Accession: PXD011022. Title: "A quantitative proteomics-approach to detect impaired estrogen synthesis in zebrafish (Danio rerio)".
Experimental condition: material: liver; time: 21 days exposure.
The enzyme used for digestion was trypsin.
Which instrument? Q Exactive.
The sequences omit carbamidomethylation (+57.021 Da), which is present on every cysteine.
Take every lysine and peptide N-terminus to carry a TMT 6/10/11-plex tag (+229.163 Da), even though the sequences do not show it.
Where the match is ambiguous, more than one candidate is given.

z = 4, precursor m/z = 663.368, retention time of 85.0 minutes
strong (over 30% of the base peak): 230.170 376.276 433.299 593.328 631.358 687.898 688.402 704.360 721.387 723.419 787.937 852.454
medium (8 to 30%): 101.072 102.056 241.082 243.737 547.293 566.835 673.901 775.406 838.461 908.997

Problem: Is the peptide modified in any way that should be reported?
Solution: Nope.

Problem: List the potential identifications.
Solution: STELDKELAEELLQCGK
Confidence: confident
Alternative assignments: none in contention

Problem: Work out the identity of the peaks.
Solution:
101.072  immonium Q
102.056  immonium E
230.170  whole tag
376.276  y1
433.299  y2
547.293  b3
566.835  b6²⁺
593.328  y3
631.358  b7²⁺
687.898  b8²⁺
688.402  b8²⁺ iso1
704.360  y4-NH3
721.387  y4
723.419  b9²⁺
775.406  b5
787.937  b10²⁺
852.454  b11²⁺
908.997  b12²⁺

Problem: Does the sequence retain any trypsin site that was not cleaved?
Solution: 1 missed: after K6.

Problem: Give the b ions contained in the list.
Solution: b3, b5, b6, b7, b8, b9, b10, b11 and b12.

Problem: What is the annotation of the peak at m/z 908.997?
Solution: m/z 908.997 is due to b12²⁺, that is, the first 12 residues (STELDKELAEEL), charge 2+.